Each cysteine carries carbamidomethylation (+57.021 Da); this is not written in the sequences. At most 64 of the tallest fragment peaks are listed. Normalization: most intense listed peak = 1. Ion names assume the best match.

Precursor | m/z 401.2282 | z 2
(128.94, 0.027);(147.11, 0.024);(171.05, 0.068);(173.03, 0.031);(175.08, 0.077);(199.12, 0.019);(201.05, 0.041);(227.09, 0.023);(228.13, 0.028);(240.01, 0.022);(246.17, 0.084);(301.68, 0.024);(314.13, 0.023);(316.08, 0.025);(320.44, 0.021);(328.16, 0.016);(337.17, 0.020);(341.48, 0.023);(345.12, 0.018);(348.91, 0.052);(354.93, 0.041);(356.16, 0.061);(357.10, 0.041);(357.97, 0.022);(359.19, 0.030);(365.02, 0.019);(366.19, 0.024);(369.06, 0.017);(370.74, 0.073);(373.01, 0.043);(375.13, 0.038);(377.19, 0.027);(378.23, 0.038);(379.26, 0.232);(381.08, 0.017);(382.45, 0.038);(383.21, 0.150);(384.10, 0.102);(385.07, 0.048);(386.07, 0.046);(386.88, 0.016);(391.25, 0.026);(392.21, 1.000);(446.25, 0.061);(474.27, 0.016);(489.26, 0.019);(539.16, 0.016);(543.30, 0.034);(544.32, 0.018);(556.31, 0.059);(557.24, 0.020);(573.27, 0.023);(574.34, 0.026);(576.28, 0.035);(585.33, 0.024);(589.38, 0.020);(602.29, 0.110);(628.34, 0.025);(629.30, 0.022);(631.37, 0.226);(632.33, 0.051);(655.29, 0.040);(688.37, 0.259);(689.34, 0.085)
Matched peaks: 147.11 = y1, 246.17 = y2, 375.13 = y3, 446.25 = y4, 574.34 = y5, 631.37 = y6, 688.37 = y7, 171.05 = b2, 356.16 = b4, 655.29 = b7, 392.21 = p-H2O^2, 632.33 = y6 13C, 689.34 = y7 13C
Best match: LGGQAEVK, 99%
Mods: none; Calculated mass: 800.4392 Da; Precursor mass error: +3.3 ppm; From protein: histidine kinase (MXAN_0712, Q1DEE3); Order not shown by the fragments: none

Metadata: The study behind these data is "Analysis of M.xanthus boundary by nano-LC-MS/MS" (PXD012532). The sample material stems from Myxococcus xanthus DK 1622. The sample: strain: DK1622; material: colony cells from interaction zone; medium: CTT agar (1.5%); pairing: wild type with wild type (non-boundary); genotype: wild type. Digested with trypsin. Spectra from LTQ Orbitrap Velos, fragmentation method CID. Fragment masses are of low resolution, good to about 0.5 m/z.